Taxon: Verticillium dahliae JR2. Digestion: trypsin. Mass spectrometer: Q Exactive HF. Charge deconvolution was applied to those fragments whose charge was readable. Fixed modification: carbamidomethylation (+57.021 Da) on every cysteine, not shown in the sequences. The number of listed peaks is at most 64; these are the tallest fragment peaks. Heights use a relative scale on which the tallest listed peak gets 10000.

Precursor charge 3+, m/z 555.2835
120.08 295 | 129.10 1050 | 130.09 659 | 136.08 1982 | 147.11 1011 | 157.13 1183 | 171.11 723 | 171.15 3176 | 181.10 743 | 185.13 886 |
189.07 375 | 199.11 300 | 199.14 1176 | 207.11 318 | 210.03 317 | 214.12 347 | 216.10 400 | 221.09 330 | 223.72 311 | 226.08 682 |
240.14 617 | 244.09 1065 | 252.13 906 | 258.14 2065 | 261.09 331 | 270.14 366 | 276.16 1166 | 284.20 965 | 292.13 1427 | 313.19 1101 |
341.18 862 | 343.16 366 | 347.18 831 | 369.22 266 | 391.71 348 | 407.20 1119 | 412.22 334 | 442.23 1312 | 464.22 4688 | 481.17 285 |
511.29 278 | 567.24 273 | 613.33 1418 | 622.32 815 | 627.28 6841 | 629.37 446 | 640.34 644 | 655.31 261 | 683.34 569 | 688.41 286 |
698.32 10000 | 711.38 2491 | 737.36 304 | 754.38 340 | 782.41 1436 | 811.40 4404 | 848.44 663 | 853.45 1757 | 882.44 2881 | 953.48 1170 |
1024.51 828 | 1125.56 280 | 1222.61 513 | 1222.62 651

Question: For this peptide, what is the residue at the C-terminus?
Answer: Lysine, i.e. K.

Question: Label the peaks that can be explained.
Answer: 129.10 -> y1-18; 130.09 -> y1-17; 136.08 -> Imm-Y; 147.11 -> y1; 157.13 -> AL-28 internal; 171.11 -> PT-28 internal; 171.15 -> a2; 181.10 -> PT-18 internal; 185.13 -> AL internal; 189.07 -> GM internal; 199.11 -> PT internal; 199.14 -> b2; 214.12 -> VN internal; 216.10 -> NE-28 internal; 221.09 -> YG internal; 226.08 -> NE-18 internal; 244.09 -> NE internal; 252.13 -> PTA-18 internal; 258.14 -> y2-18; 261.09 -> ME internal; 270.14 -> PTA internal; 276.16 -> y2; 292.13 -> AYG internal; 313.19 -> b3; 341.18 -> PTAA internal; 343.16 -> VNE internal; 407.20 -> y3; 412.22 -> PTAAA internal; 442.23 -> b4; 464.22 -> y4; 481.17 -> YGME internal; 622.32 -> b6-18; 627.28 -> y5; 640.34 -> b6; 698.32 -> y6; 711.38 -> b7; 782.41 -> b8; 811.40 -> y7; 853.45 -> b9; 882.44 -> y8; 953.48 -> y9; 1024.51 -> y10; 1125.56 -> y11; 1222.61 -> y12

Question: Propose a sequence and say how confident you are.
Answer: VVNEPTAAALAYGMEK - 99%